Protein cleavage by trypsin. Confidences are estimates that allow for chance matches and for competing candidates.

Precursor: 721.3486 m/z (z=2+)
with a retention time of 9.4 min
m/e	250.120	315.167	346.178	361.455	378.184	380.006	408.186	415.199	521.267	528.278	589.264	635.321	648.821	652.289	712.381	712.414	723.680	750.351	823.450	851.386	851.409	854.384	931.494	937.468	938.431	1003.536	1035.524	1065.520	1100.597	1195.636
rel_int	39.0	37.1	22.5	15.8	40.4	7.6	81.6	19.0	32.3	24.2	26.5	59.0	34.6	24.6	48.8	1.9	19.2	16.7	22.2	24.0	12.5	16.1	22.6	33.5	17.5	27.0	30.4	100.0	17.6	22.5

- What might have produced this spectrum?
  NYVTITDNLM[Oxidation]NK
How sure: 99%

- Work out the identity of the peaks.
  1065.520 = y9, 408.186 = y3, 635.321 = y5, 250.120 = a2, 521.267 = y4, 851.386 = y7, 750.351 = y6

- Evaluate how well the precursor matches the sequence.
  Theory gives m/z 721.3532; the error is then -6.4 ppm.